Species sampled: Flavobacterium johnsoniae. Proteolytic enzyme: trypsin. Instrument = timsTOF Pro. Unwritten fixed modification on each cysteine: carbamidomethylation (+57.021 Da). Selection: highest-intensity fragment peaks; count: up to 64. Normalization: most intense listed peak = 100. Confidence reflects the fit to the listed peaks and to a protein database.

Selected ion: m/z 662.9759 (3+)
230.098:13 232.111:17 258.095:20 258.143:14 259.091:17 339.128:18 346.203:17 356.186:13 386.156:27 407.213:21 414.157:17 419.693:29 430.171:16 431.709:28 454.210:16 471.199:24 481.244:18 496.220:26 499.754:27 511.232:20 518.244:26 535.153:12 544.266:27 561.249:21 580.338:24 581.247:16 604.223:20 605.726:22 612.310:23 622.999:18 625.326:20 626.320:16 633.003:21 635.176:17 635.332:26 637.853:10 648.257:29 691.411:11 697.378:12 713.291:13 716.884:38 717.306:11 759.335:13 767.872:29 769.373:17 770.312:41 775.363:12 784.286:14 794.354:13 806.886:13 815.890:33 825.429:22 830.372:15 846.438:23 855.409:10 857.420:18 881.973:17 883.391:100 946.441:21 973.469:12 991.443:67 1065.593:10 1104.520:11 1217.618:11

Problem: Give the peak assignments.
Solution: 346.203 y3; 612.310 y5; 775.363 y6; 431.709 y7++; 991.443 y8; 496.220 y8++; 1104.520 y9; 1217.618 y10; 815.890 y15++; 258.095 b2; 454.210 b4; 511.232 b5; 713.291 b7; 770.312 b8; 883.391 b9; 258.143 y2-NH3; 544.266 y9-NH3++; 806.886 y15-H2O++; 230.098 a2; 414.157 int PGSDG; 430.171 int YEH

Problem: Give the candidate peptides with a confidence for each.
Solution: PCVPGSDGLLESYEHAQK
Confidence: 0.99

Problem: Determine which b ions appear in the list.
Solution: b2, b4, b5, b7, b8 and b9.

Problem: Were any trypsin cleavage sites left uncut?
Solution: Zero.

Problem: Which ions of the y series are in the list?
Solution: y3, y5, y6, y7, y8, y9, y10 and y15.

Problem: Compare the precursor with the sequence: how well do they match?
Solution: Error -4.7 ppm vs. calculated m/z 662.9790.